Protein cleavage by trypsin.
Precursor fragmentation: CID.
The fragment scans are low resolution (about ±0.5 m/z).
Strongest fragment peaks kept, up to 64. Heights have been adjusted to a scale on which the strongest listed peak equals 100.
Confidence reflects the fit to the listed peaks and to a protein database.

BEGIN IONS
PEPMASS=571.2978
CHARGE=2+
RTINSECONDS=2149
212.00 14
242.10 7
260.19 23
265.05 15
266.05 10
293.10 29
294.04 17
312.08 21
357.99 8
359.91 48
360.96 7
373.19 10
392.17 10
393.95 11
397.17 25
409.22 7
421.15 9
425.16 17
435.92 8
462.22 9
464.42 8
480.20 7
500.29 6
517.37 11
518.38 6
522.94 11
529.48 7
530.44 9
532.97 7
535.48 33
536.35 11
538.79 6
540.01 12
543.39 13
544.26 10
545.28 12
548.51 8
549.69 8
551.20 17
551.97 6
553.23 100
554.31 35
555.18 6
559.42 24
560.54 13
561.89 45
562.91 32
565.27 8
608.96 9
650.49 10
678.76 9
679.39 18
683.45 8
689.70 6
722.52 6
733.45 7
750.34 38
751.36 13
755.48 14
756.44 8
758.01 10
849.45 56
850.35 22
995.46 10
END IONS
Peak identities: 409.22 is y3+ +YVK, 480.20 is y4+ +A, 551.20 is y5+ +A, 679.39 is y6+ +Q, 750.34 is y7+ +A, 849.45 is y8+ +V, 293.10 is b2+ +YE, 392.17 is b3+ +V, 995.46 is b9+, 462.22 is y4-H2O+, 265.05 is a2+, 561.89 is parent-H2O++, 751.36 is y7+ iso1, 850.35 is y8+ iso1
Leading candidate: YEVAQAAYVK
Conf.: 99%
Mods: none
Calculated monoisotopic mass: 1140.5815 Da
Intensity explained: 29%
Precursor neutral mass: 1140.581 Da
Residues the ladder does not order: Y1-E2, Y8-V9